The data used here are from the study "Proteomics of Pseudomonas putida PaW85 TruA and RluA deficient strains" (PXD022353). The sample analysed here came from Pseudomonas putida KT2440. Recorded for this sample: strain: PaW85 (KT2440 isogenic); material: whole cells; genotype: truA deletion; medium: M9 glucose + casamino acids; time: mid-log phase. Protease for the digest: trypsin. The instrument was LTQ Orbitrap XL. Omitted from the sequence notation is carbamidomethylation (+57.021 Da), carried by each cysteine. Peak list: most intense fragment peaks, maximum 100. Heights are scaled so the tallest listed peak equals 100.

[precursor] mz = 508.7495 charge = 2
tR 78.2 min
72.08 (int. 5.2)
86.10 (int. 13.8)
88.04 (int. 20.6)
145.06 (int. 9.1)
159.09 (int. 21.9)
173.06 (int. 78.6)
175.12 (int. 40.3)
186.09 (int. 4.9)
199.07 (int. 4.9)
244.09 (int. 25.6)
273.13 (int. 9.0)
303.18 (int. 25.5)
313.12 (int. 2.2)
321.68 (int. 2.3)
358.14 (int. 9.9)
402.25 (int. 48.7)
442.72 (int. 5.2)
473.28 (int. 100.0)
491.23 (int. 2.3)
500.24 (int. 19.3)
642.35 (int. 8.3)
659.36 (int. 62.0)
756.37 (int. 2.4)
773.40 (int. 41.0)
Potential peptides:
1. DGANWAVQR - 0.99
Modifications: none | Formula: C43H65N15O14 | Error: +0.9 ppm | Matched intensity: 93% | Cleavages seen: 7 of 8 | Species: Pseudomonas putida | Neutral mass: 1015.484 Da | Stretches of unproven order: D1-G2
Fragment ions:
ion	m/z
y1+	175.12
y2+	303.18
y3+	402.25
y4+	473.28
y5+	659.36
y6+	773.40
b2+	173.06
b3+	244.09
b4+	358.14
y5-NH3++	321.68
y6-NH3+	756.37
y8-NH3++	442.72
a1+	88.04
a2+	145.06
precursor-NH3++	500.24
int. AN	186.09
V immonium	72.08
W immonium	159.09